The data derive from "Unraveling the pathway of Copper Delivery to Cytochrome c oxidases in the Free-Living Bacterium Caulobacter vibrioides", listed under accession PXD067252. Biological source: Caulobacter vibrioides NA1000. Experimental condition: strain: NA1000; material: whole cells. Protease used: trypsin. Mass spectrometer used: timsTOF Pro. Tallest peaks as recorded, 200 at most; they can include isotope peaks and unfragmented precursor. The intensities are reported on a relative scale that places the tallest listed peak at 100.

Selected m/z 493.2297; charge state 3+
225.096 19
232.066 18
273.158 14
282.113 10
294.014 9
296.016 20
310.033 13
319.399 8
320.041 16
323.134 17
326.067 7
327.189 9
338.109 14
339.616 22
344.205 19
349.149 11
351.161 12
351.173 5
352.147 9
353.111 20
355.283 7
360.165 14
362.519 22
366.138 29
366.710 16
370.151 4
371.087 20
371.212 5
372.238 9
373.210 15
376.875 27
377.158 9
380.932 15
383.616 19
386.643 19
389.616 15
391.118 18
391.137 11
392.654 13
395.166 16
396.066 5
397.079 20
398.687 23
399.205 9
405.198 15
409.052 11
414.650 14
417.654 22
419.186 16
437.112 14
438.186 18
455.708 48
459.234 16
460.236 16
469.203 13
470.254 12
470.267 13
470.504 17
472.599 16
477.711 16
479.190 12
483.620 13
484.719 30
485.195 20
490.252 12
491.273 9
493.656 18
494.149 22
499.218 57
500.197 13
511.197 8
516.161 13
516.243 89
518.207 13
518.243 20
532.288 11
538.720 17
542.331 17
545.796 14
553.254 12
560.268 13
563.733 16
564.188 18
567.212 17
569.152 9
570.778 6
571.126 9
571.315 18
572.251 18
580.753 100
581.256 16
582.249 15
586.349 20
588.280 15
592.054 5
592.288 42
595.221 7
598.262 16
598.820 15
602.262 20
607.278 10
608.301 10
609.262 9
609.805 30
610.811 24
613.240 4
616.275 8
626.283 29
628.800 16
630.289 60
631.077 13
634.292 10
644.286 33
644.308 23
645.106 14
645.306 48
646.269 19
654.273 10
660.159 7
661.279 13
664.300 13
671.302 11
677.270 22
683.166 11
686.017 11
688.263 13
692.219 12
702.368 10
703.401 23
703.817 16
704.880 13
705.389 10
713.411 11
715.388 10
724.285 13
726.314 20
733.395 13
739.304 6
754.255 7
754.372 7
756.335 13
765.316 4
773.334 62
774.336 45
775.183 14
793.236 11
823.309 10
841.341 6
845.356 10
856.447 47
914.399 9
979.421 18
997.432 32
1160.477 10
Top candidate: AFVYSHEQPEDR, confident
PTMs: none; Molecular formula: C65H92N18O22; Mass error: +2.6 ppm; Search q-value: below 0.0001; Organism: Caulobacter vibrioides; Precursor neutral mass: 1476.667 Da; Order not fixed by the main ion series: E10-R12
Fragment assignments:
419.186 y(3)
516.243 y(4)
644.308 y(5)
773.334 y(6)
455.708 y(7)(2+)
997.432 y(8)
499.218 y(8)(2+)
1160.477 y(9)
580.753 y(9)(2+)
630.289 y(10)(2+)
703.817 y(11)(2+)
626.283 y(5)-H2O
979.421 y(8)-H2O
377.158 int. HEQ-H2O
395.166 int. HEQ
581.256 y(9)(2+) 13C
774.336 y(6) 13C